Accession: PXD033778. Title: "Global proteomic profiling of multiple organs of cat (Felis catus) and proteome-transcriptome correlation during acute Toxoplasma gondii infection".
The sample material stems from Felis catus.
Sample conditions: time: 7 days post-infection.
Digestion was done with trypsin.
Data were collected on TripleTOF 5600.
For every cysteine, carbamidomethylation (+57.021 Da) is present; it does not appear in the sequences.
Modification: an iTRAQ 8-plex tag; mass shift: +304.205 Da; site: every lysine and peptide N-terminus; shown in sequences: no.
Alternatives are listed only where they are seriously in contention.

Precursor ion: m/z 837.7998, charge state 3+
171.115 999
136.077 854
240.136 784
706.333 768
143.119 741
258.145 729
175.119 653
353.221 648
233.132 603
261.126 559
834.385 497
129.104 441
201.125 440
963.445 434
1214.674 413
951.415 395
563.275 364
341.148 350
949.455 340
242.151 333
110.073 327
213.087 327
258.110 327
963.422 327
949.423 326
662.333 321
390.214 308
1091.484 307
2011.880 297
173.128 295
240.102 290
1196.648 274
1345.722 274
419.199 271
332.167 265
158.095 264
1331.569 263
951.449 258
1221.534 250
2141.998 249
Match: RPQEALNTMILDICTK
Assignment confidence: about even, 60%
Neutral mass: 2510.378 Da
Peak annotations:
b8-H2O+: 1196.648
b8+: 1214.674
b9+: 1345.722